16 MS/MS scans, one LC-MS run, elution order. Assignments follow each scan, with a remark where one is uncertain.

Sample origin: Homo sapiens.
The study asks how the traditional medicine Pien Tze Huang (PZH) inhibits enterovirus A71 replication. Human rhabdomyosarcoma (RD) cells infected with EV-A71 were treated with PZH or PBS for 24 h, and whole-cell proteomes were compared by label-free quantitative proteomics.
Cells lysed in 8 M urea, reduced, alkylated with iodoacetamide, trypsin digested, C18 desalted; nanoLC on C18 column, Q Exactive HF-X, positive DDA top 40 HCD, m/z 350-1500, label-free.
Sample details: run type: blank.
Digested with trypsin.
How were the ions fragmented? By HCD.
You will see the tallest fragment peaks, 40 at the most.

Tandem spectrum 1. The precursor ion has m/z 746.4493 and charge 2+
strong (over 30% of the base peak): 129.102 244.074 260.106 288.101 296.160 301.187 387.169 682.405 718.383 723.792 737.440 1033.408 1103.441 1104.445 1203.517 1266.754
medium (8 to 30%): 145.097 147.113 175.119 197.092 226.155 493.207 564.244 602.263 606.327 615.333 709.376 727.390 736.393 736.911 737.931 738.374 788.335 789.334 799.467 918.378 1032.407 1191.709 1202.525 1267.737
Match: KPPEKLPVSSKPGK
Probability correct: 0.90
Assignments:
y1: 147.113
y3: 301.187
y8: 799.467
y13^2+: 682.405
b2: 226.155
b11: 1191.709
y1-H2O: 129.102
prec-H2O^2+: 737.440
prec-NH3^2+: 737.931

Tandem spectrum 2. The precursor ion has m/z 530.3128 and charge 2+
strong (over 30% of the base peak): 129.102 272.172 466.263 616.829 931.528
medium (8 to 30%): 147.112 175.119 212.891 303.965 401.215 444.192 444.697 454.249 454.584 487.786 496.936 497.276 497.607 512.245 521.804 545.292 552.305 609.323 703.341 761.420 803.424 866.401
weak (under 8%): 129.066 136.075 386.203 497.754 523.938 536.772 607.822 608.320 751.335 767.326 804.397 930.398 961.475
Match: KGIEESLRK
Probability correct: 0.90
Assignments:
y1: 147.112
y6: 761.420
y8: 931.528
y8^2+: 466.263
y1-H2O: 129.102
prec-NH3^2+: 521.804

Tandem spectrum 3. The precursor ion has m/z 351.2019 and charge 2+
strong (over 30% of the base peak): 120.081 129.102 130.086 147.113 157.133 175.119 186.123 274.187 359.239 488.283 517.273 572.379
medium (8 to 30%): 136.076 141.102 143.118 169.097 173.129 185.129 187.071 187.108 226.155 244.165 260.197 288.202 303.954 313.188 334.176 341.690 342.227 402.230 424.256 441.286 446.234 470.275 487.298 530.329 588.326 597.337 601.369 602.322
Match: ALAGDVR
Probability correct: 0.95
Assignments:
y1: 175.119
y2: 274.187
y4: 446.234
y5: 517.273
b2: 185.129
b4: 313.188
a2: 157.133

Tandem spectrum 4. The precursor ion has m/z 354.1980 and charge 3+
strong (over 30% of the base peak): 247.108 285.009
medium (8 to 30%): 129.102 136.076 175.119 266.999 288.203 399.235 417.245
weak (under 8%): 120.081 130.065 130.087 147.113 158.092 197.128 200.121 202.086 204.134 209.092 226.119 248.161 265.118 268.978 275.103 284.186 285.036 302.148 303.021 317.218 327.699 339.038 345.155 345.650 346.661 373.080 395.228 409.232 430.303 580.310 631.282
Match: DKYSHLIGK
Probability correct: 0.90
Assignments:
y1: 147.113
y2: 204.134
y3: 317.218
y4: 430.303
y5^2+: 284.186
y6^2+: 327.699
y7^2+: 409.232
b5: 631.282
y1-H2O: 129.102
y1-NH3: 130.087
b2-H2O: 226.119
Y immonium: 136.076

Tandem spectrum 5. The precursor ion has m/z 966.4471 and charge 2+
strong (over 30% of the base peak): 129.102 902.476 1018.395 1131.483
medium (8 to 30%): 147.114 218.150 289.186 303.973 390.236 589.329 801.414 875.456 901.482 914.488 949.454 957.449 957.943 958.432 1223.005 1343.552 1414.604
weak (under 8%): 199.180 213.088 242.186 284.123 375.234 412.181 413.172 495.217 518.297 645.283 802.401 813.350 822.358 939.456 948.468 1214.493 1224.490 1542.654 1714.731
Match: RTEEEEEDLPDAQTAAK
Probability correct: 0.99
Assignments:
y1: 147.114
y2: 218.150
y3: 289.186
y4: 390.236
y5: 518.297
y6: 589.329
y8: 801.414
y9: 914.488
b5: 645.283
b8: 1018.395
b9: 1131.483
b11: 1343.552
b12: 1414.604
b13: 1542.654
b14^2+: 822.358
b15: 1714.731
y1-H2O: 129.102
b14-H2O^2+: 813.350
prec-H2O^2+: 957.449
prec-NH3^2+: 957.943
PD internal: 213.088
PDA internal: 284.123
PDAQ internal: 412.181

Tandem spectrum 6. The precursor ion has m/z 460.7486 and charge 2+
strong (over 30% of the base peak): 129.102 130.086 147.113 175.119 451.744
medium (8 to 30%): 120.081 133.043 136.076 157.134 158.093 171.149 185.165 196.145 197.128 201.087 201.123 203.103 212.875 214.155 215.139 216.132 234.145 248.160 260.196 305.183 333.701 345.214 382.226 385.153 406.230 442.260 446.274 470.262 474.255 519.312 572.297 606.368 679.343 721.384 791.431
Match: QLC[+57.0215]LTASK
Probability correct: 0.99
Assignments:
y1: 147.113
y2: 234.145
y3: 305.183
y4: 406.230
y5: 519.312
y6: 679.343
y1-H2O: 129.102
y1-NH3: 130.086
y2-H2O: 216.132
b3-NH3: 385.153
a2: 214.155
prec-H2O^2+: 451.744
C(cam) immonium: 133.043

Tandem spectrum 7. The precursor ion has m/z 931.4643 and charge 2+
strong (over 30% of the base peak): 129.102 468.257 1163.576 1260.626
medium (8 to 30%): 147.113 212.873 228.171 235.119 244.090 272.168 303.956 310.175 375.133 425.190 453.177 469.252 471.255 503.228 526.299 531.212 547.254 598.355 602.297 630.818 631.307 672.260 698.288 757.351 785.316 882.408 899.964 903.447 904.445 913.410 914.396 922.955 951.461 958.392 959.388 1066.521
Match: VKQDMPPPGGYGPIDYK
Probability correct: 0.90
Assignments:
y1: 147.113
y2: 310.175
y10: 1066.521
y11: 1163.576
y12: 1260.626
y12^2+: 630.818
b2: 228.171
b4: 471.255
b5: 602.297
y1-H2O: 129.102
y9-H2O: 951.461
prec-NH3^2+: 922.955
QDM internal: 375.133
KQDM internal: 503.228

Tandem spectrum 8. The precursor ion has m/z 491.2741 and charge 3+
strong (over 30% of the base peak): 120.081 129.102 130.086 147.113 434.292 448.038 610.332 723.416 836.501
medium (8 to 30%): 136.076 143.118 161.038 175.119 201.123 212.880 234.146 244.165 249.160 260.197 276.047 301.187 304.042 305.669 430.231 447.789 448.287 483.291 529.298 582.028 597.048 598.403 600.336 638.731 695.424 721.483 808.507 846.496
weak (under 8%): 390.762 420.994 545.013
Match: APSAADLSEIEIKK
Probability correct: 0.60
Not ruled out: other (0.40)
Assignments:
y1: 147.113
y7: 846.496
y1-H2O: 129.102
y1-NH3: 130.086
y9-NH3^2+: 529.298
y11-NH3^2+: 600.336

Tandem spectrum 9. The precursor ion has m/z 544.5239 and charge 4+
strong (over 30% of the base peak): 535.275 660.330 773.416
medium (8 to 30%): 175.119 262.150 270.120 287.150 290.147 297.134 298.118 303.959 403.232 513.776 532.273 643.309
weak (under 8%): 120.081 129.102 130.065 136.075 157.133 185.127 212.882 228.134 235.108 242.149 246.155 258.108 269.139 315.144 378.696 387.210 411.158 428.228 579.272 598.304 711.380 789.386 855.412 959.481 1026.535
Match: GGLMSPHLYHQVYLTTDSR
Probability correct: 0.90
Assignments:
y1: 175.119
y2: 262.150
y5: 579.272
y7: 855.412
b3: 228.134
Y immonium: 136.075
Looks chimeric with: QWLQEIDR (2+), giving y2 290.147, b2 315.144, y3 403.232, b3 428.228, y4 532.273, y5 660.330, y6 773.416

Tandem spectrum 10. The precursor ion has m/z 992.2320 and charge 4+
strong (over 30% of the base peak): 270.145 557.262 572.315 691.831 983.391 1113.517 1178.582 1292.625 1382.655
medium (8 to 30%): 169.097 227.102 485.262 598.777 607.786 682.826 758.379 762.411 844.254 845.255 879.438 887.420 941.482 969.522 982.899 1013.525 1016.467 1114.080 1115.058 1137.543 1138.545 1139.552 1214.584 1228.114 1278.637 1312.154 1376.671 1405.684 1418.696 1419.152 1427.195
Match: RYVQPPEVIGPMRPEQFSDEVEPATPEEGEPATQR
Probability correct: 0.90
Assignments:
y5: 572.315
y7: 758.379
y8: 887.420
y9: 1016.467
y10: 1113.517
y10^2+: 557.262
y11^2+: 607.786
y13: 1382.655
y13^2+: 691.831
b8: 969.522
b8^2+: 485.262
b13^2+: 762.411
b20^2+: 1178.582
b21^2+: 1228.114
b22^2+: 1292.625
b24^2+: 1376.671
b25^2+: 1427.195
y11-H2O^2+: 598.777
y13-H2O^2+: 682.826
b25-NH3^2+: 1418.696
PA internal: 169.097
PE internal: 227.102
PAT internal: 270.145

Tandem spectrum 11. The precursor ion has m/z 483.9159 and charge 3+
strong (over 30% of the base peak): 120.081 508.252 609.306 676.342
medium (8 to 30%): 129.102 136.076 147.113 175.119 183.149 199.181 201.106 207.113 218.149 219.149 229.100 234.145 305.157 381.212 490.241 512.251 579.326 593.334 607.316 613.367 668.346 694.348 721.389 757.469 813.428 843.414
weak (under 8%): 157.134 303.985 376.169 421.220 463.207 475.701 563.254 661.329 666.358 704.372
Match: RTYSVSFPMFSK
Probability correct: 0.90
Assignments:
y1: 147.113
y2: 234.145
y3: 381.212
y4: 512.251
y5: 609.306
y5^2+: 305.157
y7: 843.414
b3: 421.220
b4: 508.252
b5: 607.316
b6: 694.348
y1-H2O: 129.102
b4-H2O: 490.241
b6-H2O: 676.342
a5: 579.326
a6: 666.358
PM-CO internal: 201.106
PM internal: 229.100
FPM internal: 376.169
F immonium: 120.081
Y immonium: 136.076

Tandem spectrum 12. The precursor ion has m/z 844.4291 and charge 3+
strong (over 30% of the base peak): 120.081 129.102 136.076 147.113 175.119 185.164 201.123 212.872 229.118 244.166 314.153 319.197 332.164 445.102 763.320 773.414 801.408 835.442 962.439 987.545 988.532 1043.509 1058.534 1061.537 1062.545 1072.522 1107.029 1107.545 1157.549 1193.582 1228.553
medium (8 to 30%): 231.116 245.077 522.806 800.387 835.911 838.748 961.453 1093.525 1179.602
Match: MLAEREEALEEADELDRLVTAK
Probability correct: 0.90
Assignments:
y1: 147.113
y3: 319.197
y9^2+: 522.806
y14^2+: 801.408
b9: 1043.509
b19^2+: 1107.029
b20^2+: 1157.549
y1-H2O: 129.102
y2-NH3: 201.123
prec-NH3^3+: 838.748

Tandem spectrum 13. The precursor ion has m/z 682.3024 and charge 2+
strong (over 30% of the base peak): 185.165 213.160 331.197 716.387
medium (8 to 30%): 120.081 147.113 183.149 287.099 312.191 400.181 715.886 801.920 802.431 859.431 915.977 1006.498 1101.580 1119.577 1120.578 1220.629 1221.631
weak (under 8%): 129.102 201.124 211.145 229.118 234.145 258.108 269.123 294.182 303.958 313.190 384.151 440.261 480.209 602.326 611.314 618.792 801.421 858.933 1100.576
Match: [-17.0265]-QNAEELQDFMR
Probability correct: 0.60
Not ruled out: other (0.40)
Assignments:
a3: 269.123
F immonium: 120.081

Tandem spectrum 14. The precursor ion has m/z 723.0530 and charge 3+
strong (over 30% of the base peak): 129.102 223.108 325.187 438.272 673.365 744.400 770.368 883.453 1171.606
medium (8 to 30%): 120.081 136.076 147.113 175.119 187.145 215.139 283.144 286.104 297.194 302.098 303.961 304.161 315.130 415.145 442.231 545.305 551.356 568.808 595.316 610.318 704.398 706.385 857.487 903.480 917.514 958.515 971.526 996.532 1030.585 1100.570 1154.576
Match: AGPPGAHRSPATSAGPELAGLPR
Probability correct: 0.60
Not ruled out: other (0.40)
Assignments:
y1: 175.119
y20^2+: 971.526
b8: 744.400
b12: 1100.570

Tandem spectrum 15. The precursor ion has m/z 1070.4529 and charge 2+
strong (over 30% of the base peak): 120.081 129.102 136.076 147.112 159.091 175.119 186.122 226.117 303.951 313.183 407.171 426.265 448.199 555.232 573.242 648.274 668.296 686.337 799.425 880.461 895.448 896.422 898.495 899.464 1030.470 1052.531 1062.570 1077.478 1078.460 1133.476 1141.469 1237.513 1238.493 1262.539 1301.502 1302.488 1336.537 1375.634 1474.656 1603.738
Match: YGWFWVC[+57.0215]PGGGDIC[+57.0215]M[+15.9949]YR
Probability correct: 0.90
Assignments:
y1: 175.119
y10: 1141.469
y11: 1301.502
b3: 407.171
y10-CH4SO: 1077.478
y11-CH4SO: 1237.513
b8-H2O: 1078.460
F immonium: 120.081
Y immonium: 136.076
W immonium: 159.091

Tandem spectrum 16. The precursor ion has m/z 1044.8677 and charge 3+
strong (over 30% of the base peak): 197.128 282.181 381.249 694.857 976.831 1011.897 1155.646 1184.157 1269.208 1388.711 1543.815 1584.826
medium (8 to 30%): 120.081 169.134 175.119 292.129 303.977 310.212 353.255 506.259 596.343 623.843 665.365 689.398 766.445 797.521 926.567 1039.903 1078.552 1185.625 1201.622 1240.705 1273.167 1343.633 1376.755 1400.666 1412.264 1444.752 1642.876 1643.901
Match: GFPTDATLDDIKEWLEDKGQVLNIQMR
Probability correct: 0.60
Not ruled out: other (0.40)
Assignments:
y1: 175.119
y13: 1543.815
y25^3+: 976.831
F immonium: 120.081
Looks chimeric with: AGYITPVPGGVGPMTVAMLMK (2+), giving b3 292.129, b5 506.259, y10 1078.552, y14 1388.711, y16 1584.826